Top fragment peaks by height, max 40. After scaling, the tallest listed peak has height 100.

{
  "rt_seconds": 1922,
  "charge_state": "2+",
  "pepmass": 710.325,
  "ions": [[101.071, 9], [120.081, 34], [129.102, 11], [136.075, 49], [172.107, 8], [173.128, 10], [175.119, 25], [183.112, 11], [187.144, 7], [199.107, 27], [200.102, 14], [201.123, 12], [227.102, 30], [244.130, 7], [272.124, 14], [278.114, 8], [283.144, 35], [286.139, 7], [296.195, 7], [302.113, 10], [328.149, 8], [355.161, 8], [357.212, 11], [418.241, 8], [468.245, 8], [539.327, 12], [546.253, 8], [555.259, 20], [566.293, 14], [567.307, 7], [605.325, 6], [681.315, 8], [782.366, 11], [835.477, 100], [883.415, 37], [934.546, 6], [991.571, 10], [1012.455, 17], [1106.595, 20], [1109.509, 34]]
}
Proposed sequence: FYPETTDIYDR
Match probability: 99%
Lower-ranked matches: n/a
Elemental formula: C65H90N14O22
Monoisotopic mass: 1418.6354 Da
Share of listed intensity explained: 52%
Bond coverage: 7 of 10
Taxon: Homo sapiens
Neutral mass: 1418.635 Da
Residues whose order the peaks leave open: F1-Y2, I8-D10
Identified fragments:
136.075 imm(Y)
883.415 y7
283.144 a2
1109.509 y9
120.081 imm(F)
227.102 internal PE
199.107 internal PE-CO
175.119 y1
555.259 y9(2+)
1012.455 y8
566.293 y4
782.366 y6
328.149 internal PET
681.315 y5
546.253 y9-H2O(2+)

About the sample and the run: The sample derives from Homo sapiens. Experimental condition: run type: fraction series; strain: HCCLM3; material: cells; health: hepatocellular carcinoma; method: Q Exactive, data-dependent LC-MS/MS. Peptides were fragmented with HCD.